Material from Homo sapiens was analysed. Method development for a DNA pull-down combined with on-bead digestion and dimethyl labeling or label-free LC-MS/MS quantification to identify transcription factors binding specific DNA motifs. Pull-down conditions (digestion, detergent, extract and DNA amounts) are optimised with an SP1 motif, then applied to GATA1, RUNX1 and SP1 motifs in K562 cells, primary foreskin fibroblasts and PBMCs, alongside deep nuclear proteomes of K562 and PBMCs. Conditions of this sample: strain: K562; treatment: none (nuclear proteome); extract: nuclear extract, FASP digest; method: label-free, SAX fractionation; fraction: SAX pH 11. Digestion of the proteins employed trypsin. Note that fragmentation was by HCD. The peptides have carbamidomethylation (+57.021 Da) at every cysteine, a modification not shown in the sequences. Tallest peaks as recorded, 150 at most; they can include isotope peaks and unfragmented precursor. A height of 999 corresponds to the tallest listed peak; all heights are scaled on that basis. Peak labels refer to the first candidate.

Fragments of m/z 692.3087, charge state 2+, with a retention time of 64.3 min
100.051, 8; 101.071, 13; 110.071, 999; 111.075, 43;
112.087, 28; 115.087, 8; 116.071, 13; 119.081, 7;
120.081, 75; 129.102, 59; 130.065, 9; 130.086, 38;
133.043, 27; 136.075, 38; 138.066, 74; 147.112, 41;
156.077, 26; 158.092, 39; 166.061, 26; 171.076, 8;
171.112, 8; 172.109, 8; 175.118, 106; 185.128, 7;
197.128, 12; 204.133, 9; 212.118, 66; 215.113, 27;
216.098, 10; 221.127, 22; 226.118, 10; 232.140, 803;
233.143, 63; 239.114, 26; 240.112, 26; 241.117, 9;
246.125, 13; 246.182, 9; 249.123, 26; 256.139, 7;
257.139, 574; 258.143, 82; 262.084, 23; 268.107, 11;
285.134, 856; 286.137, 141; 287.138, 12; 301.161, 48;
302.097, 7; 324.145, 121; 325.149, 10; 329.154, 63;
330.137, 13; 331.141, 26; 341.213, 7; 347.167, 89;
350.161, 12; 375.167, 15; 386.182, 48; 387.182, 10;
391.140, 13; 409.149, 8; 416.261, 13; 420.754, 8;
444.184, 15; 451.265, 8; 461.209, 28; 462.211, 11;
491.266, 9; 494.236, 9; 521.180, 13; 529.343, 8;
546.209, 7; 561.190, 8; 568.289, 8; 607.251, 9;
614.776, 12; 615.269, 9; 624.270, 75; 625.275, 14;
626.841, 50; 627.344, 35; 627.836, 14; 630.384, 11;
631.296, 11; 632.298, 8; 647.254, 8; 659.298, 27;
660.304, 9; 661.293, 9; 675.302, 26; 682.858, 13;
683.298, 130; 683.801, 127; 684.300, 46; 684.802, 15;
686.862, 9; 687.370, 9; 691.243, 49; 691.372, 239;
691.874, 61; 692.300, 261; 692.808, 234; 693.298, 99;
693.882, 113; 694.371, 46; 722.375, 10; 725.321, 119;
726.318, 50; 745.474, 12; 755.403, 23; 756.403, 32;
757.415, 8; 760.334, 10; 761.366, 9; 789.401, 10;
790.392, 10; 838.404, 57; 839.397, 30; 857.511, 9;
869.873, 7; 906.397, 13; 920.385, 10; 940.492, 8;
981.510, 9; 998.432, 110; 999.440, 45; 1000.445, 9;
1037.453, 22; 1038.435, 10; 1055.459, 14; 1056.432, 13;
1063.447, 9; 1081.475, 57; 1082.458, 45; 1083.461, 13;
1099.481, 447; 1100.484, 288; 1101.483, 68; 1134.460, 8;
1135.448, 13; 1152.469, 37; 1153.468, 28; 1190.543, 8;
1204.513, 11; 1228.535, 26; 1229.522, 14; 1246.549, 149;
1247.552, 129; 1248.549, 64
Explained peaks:
mz,ion
175.118,y1
232.140,y2
347.167,y3
461.209,y4
624.270,y5
725.321,y6
838.404,y7
998.432,y8
1099.481,y9
1246.549,y10
285.134,b2
386.182,b3
546.209,b4
659.298,b5
1037.453,b8
1152.469,b9
158.092,y1-NH3
215.113,y2-NH3
329.154,y3-H2O
330.137,y3-NH3
444.184,y4-NH3
607.251,y5-NH3
1081.475,y9-H2O
1082.458,y9-NH3
1228.535,y10-H2O
1229.522,y10-NH3
614.776,y10-H2O++
615.269,y10-NH3++
1134.460,b9-H2O
1135.448,b9-NH3
257.139,a2
683.298,precursor-H2O++
221.127,internal-FT-CO
249.123,internal-FT
262.084,internal-TC
375.167,internal-TCL
110.071,immonium H
112.087,immonium R-NH3
120.081,immonium F
133.043,immonium C(cam)
136.075,immonium Y
111.075,immonium H isotope
233.143,y2 isotope
258.143,a2 isotope
286.137,b2 isotope
287.138,b2 2nd isotope
387.182,b3 isotope
462.211,y4 isotope
625.275,y5 isotope
660.304,b5 isotope
683.801,precursor-H2O++ isotope
684.300,precursor-H2O++ 2nd isotope
684.802,precursor-H2O++ 3rd isotope
726.318,y6 isotope
999.440,y8 isotope
1000.445,y8 2nd isotope
1083.461,y9-NH3 isotope
1100.484,y9 isotope
1101.483,y9 2nd isotope
1153.468,b9 isotope
1247.552,y10 isotope
1248.549,y10 2nd isotope
Rank 1: HFTCLTYNN[Deamidated]GR
Conf.: confident, 99%
Lower-ranked matches: none
Modifications: deamidation on N9
Formula: C59H86N18O19S
Precursor mass error: -0.6 ppm
Bond coverage: 10 of 10
Taxon: Homo sapiens